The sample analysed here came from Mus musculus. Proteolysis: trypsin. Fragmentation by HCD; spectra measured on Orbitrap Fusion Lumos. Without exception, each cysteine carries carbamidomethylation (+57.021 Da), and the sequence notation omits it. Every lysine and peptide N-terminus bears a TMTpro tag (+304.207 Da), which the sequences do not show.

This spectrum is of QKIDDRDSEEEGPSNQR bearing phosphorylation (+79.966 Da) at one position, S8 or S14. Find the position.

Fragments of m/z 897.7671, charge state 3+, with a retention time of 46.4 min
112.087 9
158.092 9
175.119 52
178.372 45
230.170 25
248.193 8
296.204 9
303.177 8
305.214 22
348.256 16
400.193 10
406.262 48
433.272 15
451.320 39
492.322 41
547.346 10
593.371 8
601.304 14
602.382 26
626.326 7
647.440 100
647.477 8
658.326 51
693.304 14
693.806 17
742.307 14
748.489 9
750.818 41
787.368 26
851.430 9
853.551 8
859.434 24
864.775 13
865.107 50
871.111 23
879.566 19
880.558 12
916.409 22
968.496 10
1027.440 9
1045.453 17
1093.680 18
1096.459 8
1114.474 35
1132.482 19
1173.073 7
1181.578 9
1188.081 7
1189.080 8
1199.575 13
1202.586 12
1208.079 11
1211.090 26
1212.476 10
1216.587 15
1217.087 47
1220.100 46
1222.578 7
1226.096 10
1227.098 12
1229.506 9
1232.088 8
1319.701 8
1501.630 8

The assignment to S8 agrees with y6 at 658.326, y7 at 787.368 and y8 at 916.409, while the assignment to S14 does not. S8 bears the modification, and the peptide is QKIDDRDS[Phospho]EEEGPSNQR.

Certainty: 0.99
Assignments:
Imm-R-NH3: 112.087
y1-NH3: 158.092
y1: 175.119
y2: 303.177
cleaved tag: 305.214
y3-NH3: 400.193
b1: 433.272
b4^2: 547.346
y5: 601.304
y6: 658.326
y12-H3PO4^2: 693.304
y12-H3PO4^2+i: 693.806
y13-H3PO4^2: 750.818
y7: 787.368
precursor-H3PO4^3: 865.107
y8: 916.409
b11-H3PO4^2: 968.496
y9-H2O: 1027.440
y9: 1045.453
b4: 1093.680
y10-H3PO4: 1114.474
y11-H3PO4: 1229.506